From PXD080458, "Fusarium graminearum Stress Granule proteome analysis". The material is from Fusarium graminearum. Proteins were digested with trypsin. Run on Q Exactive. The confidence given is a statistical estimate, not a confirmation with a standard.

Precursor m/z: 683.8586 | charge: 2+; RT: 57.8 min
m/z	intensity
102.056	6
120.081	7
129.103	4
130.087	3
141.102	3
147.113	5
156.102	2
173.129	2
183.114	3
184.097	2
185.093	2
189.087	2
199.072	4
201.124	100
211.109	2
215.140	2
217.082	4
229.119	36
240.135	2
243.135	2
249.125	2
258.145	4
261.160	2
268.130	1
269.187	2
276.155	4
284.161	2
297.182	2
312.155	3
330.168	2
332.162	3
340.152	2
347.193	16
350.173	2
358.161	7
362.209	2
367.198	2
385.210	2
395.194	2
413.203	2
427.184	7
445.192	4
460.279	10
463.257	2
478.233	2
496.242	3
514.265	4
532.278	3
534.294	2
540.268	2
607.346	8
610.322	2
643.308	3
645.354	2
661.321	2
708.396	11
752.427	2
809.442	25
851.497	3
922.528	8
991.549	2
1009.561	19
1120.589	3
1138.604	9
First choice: DLESLTTFIAEK
Match confidence: 99%
Mods: none | Formula: C61H99N13O22 | Calculated monoisotopic mass: 1365.7028 Da | Mass error: -0.1 ppm | Share of listed intensity explained: 85% | Bond coverage: 10 of 11 | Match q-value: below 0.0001 | Order not shown by the fragments: D1-L2
Identified fragments: 201.124: a2 | 229.119: b2 | 809.442: y7 | 1009.561: y9 | 347.193: y3 | 708.396: y6 | 460.279: y4 | 1138.604: y10 | 607.346: y5 | 922.528: y8 | 358.161: b3 | 120.081: imm F | 427.184: b4-H2O | 102.056: imm E | 147.113: y1 | 258.145: y2-H2O | 129.103: y1-H2O | 445.192: b4 | 276.155: y2 | 199.072: int. ES-H2O | 217.082: int. ES | 1120.589: y10-H2O | 332.162: int. TTF-H2O | 130.087: y1-NH3 | 330.168: a3 | 463.257: int. LTTF | 249.125: int. TF | 350.173: int. TTF | 340.152: b3-H2O | 215.140: int. LT | 991.549: y9-H2O | 243.135: int. LE | 211.109: b2-H2O | 362.209: int. TFI | 540.268: b5-H2O | 189.087: int. ES-CO | 261.160: int. FI